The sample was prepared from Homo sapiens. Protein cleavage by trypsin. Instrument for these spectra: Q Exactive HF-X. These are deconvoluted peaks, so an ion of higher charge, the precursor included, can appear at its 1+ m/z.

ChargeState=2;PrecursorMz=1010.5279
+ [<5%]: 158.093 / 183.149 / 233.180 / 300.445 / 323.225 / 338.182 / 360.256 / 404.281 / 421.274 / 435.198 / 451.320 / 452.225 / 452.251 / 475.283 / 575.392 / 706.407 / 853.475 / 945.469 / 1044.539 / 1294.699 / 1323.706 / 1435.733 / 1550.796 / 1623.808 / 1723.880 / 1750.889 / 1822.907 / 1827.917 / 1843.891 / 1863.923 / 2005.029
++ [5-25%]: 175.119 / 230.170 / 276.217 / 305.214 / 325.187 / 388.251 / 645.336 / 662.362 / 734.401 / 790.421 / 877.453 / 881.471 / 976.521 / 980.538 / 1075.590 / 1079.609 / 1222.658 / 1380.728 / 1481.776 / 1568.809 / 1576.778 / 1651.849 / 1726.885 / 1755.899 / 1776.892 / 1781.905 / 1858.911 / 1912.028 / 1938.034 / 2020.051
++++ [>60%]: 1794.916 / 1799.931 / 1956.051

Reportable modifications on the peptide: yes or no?
Yes. Modification list: a TMTpro tag on the N-terminus and oxidation on M1.

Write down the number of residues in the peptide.
15 residues long.

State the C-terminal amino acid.
The residue is arginine (R).

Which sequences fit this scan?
{"[TMTpro]-M[Oxidation]STGTFVVSQPLNYR": "99%"}

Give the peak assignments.
  175.119 y1
  338.182 y2
  452.225 y3
  662.362 y5
  790.421 y6
  877.453 y7
  976.521 y8
  1075.590 y9
  1222.658 y10
  1323.706 y11
  1380.728 y12
  1481.776 y13
  452.251 b1
  945.469 b6
  1044.539 b7
  158.093 y1-NH3
  435.198 y3-NH3
  645.336 y5-NH3
  475.283 b2-CH4SO
  734.401 b5-CH4SO
  881.471 b6-CH4SO
  980.538 b7-CH4SO
  1079.609 b8-CH4SO
  1294.699 b10-CH4SO
  1827.917 b14-H2O
  2020.051 p
  325.187 int PLN
  305.214 cleaved tag

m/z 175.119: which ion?
The ion observed at m/z 175.119 is y1. It represents the last residue (R), charge 1+.

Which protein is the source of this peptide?
4-trimethylaminobutyraldehyde dehydrogenase (ALDH9A1, P49189), residues 1 to 15.